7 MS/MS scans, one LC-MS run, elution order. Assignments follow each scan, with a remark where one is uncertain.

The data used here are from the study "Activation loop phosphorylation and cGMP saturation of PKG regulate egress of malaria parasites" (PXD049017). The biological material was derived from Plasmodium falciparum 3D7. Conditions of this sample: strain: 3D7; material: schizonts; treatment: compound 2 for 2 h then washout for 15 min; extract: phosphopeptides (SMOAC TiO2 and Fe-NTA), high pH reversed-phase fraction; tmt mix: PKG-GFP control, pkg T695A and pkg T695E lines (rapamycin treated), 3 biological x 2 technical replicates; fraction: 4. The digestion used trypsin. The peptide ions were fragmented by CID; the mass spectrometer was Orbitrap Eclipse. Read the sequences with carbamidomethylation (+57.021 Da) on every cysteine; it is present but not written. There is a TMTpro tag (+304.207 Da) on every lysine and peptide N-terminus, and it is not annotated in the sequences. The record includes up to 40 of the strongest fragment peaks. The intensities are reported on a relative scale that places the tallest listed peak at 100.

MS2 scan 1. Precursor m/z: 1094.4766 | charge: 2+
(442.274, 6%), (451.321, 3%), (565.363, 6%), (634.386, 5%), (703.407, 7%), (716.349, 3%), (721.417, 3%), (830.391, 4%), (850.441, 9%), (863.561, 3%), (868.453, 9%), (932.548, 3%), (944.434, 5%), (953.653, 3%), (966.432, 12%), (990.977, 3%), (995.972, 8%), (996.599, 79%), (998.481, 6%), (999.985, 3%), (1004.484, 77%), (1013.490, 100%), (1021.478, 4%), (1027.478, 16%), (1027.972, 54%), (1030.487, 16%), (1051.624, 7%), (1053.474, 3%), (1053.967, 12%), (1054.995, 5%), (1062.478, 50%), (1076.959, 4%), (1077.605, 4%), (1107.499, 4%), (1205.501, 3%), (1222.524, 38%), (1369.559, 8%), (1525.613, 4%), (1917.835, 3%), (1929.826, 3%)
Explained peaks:
451.321	y1 +K
565.363	y2 +N
966.432	y5 +M(ox)SS(ph)
442.274	b1 +H
716.349	b3 +CN
830.391	b4 +N
944.434	b5 +N
1107.499	b6 +Y
1222.524	b7 +D
1369.559	b8 +M(ox)
634.386	y3-H3PO4
721.417	y4-H3PO4
868.453	y5-H3PO4
1205.501	b7-NH3
1525.613	b10-H3PO4
1062.478	precursor-CH4SO(2+)
First choice: HCNNNYDM(ox)SS(ph)NK (90%) or HCNNNYDM(ox)S(ph)SNK (5%)
Modifications: oxidation on M8 and phosphorylation on S10

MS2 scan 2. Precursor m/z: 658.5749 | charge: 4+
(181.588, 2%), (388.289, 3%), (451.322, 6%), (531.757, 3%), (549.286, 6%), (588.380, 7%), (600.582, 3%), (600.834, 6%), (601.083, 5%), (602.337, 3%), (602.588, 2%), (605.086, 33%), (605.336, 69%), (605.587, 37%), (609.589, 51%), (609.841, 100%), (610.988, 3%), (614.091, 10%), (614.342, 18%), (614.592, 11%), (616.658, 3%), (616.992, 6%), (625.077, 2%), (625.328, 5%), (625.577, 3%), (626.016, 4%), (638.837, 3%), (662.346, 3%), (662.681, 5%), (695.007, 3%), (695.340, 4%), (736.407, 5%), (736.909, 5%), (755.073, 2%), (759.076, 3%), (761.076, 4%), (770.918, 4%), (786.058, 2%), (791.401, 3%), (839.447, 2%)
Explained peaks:
451.322	y1 +K
588.380	y2 +H
695.007	y11(3+)
549.286	b2 +ED
736.407	b7(2+)
531.757	y6-H3PO4(2+)
770.918	b8-H3PO4(2+)
839.447	b9-H3PO4(2+)
695.340	y11(3+) 13C
736.909	b7(2+) 13C
First choice: EDNTQKFS(ph)HS(ph)THK (55%) or EDNTQKFS(ph)HST(ph)HK (25%) or EDNTQKFSHS(ph)T(ph)HK (5%)

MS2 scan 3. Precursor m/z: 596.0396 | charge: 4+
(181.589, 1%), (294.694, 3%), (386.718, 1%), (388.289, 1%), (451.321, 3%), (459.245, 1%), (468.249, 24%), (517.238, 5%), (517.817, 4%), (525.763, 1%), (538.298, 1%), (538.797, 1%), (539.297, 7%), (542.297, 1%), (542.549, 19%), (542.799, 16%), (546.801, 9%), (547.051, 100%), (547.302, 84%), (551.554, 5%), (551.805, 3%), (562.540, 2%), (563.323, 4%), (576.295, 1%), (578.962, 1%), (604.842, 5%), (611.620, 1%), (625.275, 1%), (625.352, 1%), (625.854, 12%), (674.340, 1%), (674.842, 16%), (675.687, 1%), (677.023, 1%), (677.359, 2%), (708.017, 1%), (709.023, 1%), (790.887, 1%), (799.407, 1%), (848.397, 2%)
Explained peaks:
451.321	y1 +K
294.694	y2(2+) +H
517.238	y5(2+) +YS(ph)D
625.275	y7(2+) +TD
674.842	b6(2+)
386.718	y4-H3PO4(2+)
468.249	y5-H3PO4(2+)
525.763	y6-H3PO4(2+)
517.817	b4-H3PO4(2+)
625.854	b6-H3PO4(2+)
790.887	b8-H3PO4(2+)
848.397	b9-H3PO4(2+)
First choice: NKNS(ph)TDYS(ph)DHK (99%)
Modifications: phosphorylation on S4 and phosphorylation on S8

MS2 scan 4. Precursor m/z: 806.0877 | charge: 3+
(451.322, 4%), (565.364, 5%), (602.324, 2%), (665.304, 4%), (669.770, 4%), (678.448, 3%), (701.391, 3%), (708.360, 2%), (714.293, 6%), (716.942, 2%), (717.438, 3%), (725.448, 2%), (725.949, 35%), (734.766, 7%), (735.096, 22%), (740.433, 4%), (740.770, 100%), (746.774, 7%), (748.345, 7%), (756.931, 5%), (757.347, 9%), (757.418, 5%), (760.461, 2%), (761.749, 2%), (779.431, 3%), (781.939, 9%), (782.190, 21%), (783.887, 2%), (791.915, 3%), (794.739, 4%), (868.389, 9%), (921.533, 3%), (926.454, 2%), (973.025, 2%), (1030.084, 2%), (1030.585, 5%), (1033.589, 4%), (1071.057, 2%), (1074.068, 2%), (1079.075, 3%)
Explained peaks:
451.322	y1 +K
565.364	y2 +N
678.448	y3 +I
921.533	y5 +NE
725.949	y7(2+) +PK
973.025	y11(2+)
926.454	b10(2+)
716.942	y7-H2O(2+)
717.438	y7-NH3(2+)
760.461	y8-H3PO4(2+)
602.324	b3-H3PO4
701.391	b4-H3PO4
868.389	b5-H3PO4
First choice: S(ph)NNVS(ph)PKNEINK (99%)
Modifications: phosphorylation on S1 and phosphorylation on S5

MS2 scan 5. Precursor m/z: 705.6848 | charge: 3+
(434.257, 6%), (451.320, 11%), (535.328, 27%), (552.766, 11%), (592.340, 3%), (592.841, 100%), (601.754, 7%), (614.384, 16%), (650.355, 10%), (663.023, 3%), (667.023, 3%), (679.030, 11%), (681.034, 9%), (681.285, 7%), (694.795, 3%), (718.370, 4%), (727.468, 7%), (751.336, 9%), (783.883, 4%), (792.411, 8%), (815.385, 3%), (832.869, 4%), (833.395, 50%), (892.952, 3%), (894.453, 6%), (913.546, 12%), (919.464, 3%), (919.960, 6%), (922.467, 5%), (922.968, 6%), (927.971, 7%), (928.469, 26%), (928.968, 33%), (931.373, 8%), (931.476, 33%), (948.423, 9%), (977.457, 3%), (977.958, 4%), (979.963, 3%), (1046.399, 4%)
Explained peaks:
451.320	y1 +K
614.384	y2 +Y
727.468	y3 +L
913.546	y4 +W
535.328	y5(2+) +R
592.841	y6(2+) +D
650.355	y7(2+) +D
434.257	b1 +E
931.373	b5
1046.399	b6 +D
601.754	b7(2+) +R
694.795	b8(2+) +W
751.336	b9(2+) +L
832.869	b10(2+) +Y
792.411	y10-H3PO4(2+)
718.370	b4-H3PO4
833.395	b5-H3PO4
948.423	b6-H3PO4
552.766	b7-H3PO4(2+)
783.883	b10-H3PO4(2+)
First choice: ETNS(ph)DDRWLYK (50%) or ET(ph)NSDDRWLYK (45%)

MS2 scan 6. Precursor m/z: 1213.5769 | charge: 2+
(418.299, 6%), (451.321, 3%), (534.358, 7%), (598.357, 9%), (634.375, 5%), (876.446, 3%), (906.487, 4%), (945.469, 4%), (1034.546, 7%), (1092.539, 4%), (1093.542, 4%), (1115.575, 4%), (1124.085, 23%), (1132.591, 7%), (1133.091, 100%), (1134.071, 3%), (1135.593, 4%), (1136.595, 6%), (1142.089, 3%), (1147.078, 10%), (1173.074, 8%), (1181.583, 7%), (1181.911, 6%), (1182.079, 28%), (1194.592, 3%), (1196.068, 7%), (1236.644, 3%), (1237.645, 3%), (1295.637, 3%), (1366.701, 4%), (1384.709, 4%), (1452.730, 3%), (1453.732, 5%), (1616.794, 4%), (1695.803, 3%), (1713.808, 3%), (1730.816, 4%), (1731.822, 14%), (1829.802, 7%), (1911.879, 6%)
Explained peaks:
451.321	y1 +K
598.357	y2 +M(ox)
876.446	y4 +YD
418.299	b1 +I
634.375	b3 +SE
906.487	b6 +GTN
1034.546	b7 +Q
1135.593	b8 +T
1236.644	b9 +T
534.358	y2-CH4SO
945.469	y5-H3PO4
1092.539	y6-H3PO4
1452.730	b11-H3PO4
1730.816	b13-H3PO4
1181.583	precursor-CH4SO(2+)
1093.542	y6-H3PO4 13C
1237.645	b9 13C
First choice: ISEGTNQTTFS(ph)YDM(ox)K (99%)
Modifications: phosphorylation on S11 and oxidation on M14

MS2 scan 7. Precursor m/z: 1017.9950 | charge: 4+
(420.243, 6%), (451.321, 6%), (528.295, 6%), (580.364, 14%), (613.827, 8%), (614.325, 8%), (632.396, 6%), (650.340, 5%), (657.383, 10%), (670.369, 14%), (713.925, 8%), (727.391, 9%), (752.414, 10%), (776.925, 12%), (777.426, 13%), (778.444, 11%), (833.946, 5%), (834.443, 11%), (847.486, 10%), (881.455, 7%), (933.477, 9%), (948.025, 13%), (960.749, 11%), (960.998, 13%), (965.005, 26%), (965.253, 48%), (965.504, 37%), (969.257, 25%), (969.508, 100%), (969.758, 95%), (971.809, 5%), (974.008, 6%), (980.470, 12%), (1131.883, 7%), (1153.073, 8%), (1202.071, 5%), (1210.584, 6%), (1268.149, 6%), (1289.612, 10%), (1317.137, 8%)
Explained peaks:
451.321	y1 +K
580.364	y2 +E
752.414	y4 +GD
881.455	y5 +E
657.383	y6(2+) +K
713.925	y7(2+) +I
778.444	y8(2+) +E
420.243	b1 +D
632.396	b3 +VI
847.486	b5 +TN
528.295	b7(2+) +HA
613.827	b9(2+) +GN
670.369	b10(2+) +I
727.391	b11(2+) +N
776.925	b12(2+) +V
833.946	b13(2+) +N
948.025	y12-H3PO4(2+)
1153.073	y15-H3PO4(2+)
614.325	b9(2+) 13C
777.426	b12(2+) 13C
First choice: DVITNHAGNINVNS(ph)ENGS(ph)NVEIKEGDEK (99%)
Modifications: phosphorylation on S14 and phosphorylation on S18